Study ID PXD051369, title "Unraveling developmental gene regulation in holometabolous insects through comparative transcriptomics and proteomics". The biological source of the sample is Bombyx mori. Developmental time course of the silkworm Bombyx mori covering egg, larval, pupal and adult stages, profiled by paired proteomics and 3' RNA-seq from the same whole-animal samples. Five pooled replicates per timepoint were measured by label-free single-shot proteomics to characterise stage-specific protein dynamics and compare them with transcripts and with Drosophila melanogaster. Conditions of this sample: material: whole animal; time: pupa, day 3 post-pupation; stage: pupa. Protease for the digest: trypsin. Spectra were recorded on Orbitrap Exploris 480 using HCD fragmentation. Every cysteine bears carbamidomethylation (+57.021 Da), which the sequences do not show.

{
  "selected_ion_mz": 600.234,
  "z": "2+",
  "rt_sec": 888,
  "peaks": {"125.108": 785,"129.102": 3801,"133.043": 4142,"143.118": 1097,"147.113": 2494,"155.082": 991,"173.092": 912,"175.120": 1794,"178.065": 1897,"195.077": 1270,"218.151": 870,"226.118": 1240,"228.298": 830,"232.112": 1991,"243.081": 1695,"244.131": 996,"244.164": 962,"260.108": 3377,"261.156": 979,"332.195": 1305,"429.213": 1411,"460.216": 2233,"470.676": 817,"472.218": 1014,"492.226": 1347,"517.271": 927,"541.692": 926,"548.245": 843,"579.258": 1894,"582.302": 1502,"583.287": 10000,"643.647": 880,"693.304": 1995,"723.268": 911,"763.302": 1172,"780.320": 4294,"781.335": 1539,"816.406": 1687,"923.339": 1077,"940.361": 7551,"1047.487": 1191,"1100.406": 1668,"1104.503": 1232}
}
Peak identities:
* 129.102 = y1-H2O
* 133.043 = immonium C(cam)
* 147.113 = y1
* 218.151 = y2
* 232.112 = a2
* 260.108 = b2
* 332.195 = y3
* 492.226 = y4
* 541.692 = y9-H2O++
* 579.258 = y5
* 693.304 = y6
* 763.302 = y7-NH3
* 923.339 = y8-NH3
* 940.361 = y8
* 1100.406 = y9
Best hit: VCCSNSCNAK [confident, 99%]
Modifications: only the fixed ones | Elemental formula: C43H74N16O18S3 | Calculated mass: 1198.4529 Da | Explained intensity: 44% | Protein match: Salivary cysteine-rich peptide (692973, Q2F5L7) | Organism: Bombyx mori | Neutral mass: 1198.453 Da | Residues whose order the peaks leave open: C3-S4